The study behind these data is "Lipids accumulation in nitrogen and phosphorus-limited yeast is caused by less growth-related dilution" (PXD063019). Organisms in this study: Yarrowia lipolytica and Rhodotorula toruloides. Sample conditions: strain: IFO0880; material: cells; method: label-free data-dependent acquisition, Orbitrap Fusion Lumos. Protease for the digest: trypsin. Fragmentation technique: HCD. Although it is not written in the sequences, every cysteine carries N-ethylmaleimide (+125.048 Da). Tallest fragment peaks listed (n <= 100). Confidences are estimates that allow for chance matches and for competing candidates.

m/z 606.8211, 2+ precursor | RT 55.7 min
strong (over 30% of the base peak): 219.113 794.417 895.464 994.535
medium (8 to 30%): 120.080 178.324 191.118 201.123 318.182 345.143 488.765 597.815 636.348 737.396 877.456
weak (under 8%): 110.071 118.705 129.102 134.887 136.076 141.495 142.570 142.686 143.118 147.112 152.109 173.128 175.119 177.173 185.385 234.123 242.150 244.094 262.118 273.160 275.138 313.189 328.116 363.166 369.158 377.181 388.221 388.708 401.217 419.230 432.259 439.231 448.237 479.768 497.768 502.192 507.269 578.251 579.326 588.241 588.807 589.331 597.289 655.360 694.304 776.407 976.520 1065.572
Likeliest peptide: FAVTGTGFSAVR
Confidence: secure, 99%
Modifications: none; Chemical formula: C55H85N15O16; Monoisotopic mass: 1211.6299 Da; Error: -1.8 ppm; Specificity: one end was not made by the enzyme
Fragment ions: 175.119: y1 | 432.259: y4 | 579.326: y5 | 636.348: y6 | 737.396: y7 | 794.417: y8 | 895.464: y9 | 448.237: y9(2+) | 994.535: y10 | 497.768: y10(2+) | 1065.572: y11 | 219.113: b2 | 318.182: b3 | 419.230: b4 | 776.407: y8-18 | 388.708: y8-18(2+) | 877.456: y9-18 | 439.231: y9-18(2+) | 976.520: y10-18 | 488.765: y10-18(2+) | 401.217: b4-18 | 191.118: a2 | 597.815: parent-18(2+) | 173.128: int. VT-28 | 201.123: int. VT | 363.166: int. GTGF | 120.080: immonium F